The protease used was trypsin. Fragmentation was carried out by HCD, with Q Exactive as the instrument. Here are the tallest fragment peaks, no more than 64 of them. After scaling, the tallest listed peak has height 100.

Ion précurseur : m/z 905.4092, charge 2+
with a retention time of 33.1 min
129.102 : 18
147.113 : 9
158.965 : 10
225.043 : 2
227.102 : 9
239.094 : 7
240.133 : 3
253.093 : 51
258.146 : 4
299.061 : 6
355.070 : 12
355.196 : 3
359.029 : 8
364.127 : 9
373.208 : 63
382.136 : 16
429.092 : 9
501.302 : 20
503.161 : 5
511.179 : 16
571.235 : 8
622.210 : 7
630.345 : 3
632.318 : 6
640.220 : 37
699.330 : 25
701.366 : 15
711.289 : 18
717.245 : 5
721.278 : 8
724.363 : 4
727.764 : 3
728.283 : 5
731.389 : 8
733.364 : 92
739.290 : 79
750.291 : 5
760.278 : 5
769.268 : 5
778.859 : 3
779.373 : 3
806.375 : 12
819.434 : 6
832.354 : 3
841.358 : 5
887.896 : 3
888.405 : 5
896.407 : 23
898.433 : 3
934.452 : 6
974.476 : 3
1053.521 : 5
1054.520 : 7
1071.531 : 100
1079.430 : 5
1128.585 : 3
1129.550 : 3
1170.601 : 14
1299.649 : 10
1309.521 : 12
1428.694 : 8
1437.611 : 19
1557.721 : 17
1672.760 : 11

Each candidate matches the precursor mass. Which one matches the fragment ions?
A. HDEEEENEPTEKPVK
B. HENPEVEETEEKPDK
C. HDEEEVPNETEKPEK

C, namely HDEEEVPNETEKPEK.

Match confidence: secure
Annotated peaks:
y1 147.11
y3 373.21
y4 501.30
y5 630.35
y6 731.39
y8 974.48
y9 1071.53
y10 1170.60
y11 1299.65
y12 1428.69
y13 1557.72
y13++ 779.37
y14 1672.76
b2 253.09
b3 382.14
b4 511.18
b5 640.22
b6 739.29
b9 1079.43
b11 1309.52
b12 1437.61
b14++ 832.35
y1-H2O 129.10
y2-H2O 258.15
y3-H2O 355.20
y9-H2O 1053.52
b3-H2O 364.13
b5-H2O 622.21
b6-H2O 721.28
p-H2O++ 896.41
internal PE 227.10
internal DEEE 503.16
internal PNETE 571.24
internal PNETEK 699.33